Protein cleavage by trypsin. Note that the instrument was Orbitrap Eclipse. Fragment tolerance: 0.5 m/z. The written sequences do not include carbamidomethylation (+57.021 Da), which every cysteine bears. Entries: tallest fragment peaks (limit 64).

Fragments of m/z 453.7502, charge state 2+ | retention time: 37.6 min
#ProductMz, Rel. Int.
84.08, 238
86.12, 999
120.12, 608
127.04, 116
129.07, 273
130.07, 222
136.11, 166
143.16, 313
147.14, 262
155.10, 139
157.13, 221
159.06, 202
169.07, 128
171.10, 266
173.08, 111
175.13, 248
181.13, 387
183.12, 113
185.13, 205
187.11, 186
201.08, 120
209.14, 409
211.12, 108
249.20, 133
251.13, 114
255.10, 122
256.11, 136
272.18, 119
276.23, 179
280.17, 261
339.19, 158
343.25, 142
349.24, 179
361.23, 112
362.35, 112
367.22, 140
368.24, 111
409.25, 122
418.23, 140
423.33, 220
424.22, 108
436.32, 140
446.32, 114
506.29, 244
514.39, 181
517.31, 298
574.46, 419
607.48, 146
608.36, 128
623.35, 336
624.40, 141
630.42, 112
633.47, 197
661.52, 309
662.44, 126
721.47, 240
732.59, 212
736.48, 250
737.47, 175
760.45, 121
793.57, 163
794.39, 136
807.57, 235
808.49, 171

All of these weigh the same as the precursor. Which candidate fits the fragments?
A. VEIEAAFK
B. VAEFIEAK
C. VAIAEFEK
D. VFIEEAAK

Pick C, VAIAEFEK. b and y ions with a match: 4 for A, 7 for B, 9 for C and 5 for D.

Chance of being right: 0.98
Peak assignments:
86.12: imm L/I
120.12: imm F
143.16: a2+
147.14: y1+
171.10: b2+
276.23: y2+
423.33: y3+
623.35: y5+
624.40: y5+ iso1
736.48: y6+
760.45: b7+
807.57: y7+